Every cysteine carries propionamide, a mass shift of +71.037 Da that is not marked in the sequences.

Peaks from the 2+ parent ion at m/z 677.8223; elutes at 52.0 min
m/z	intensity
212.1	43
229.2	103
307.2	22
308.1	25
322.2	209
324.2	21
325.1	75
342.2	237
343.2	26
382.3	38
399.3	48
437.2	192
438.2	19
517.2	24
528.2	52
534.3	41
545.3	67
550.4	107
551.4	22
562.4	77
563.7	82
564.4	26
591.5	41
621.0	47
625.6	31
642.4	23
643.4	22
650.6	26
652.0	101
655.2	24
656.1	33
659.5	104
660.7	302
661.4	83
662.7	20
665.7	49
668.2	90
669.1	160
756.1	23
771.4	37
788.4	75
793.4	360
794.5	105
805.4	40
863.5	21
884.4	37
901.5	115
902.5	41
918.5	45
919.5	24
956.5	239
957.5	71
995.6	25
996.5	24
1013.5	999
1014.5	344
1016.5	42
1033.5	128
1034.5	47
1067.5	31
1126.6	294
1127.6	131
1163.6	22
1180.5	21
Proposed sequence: NNLGYNEIDFR
Confidence: confident, 99%
PTMs: none | Molecular formula: C59H87N17O20 | Calculated mass: 1353.6313 Da | Error: -0.9 ppm | Matched intensity: 80% | Bonds covered: 9 of 10 | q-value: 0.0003 | Species: Clostridioides difficile | Neutral mass: 1353.630 Da | Stretches of unproven order: N6-E7
Labelled peaks: [(212.1, "b2-17"), (229.2, "b2"), (322.2, "y2"), (324.2, "b3-18"), (325.1, "b3-17"), (342.2, "b3"), (382.3, "b4-17"), (399.3, "b4"), (437.2, "y3"), (438.2, "y3 iso1"), (534.3, "a5"), (545.3, "b5-17"), (550.4, "y4"), (551.4, "y4 iso1"), (562.4, "b5"), (563.7, "y9^2"), (621.0, "y10^2"), (661.4, "y5-18"), (669.1, "precursor-18^2"), (788.4, "b7-17"), (793.4, "y6"), (794.5, "y6 iso1"), (805.4, "b7"), (901.5, "b8-17"), (902.5, "b8-17 iso1"), (918.5, "b8"), (919.5, "b8 iso1"), (956.5, "y7"), (957.5, "y7 iso1"), (995.6, "y8-18"), (1013.5, "y8"), (1014.5, "y8 iso1"), (1016.5, "b9-17"), (1033.5, "b9"), (1034.5, "b9 iso1"), (1126.6, "y9"), (1127.6, "y9 iso1"), (1163.6, "b10-17"), (1180.5, "b10")]

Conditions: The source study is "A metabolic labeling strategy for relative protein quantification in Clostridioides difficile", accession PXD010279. The analysed material came from Clostridioides difficile 630. Recorded for this sample: strain: 630Δerm; material: cells; extract: cytosolic protein fraction; medium: brain heart infusion (BHI) complex medium; time: late exponential phase; internal standard: 15N-labelled cells grown on 15N-CDCM. Digest: trypsin. How were the spectra acquired? On LTQ Orbitrap Velos, using CID. Expect fragment mass errors of up to 0.5 m/z.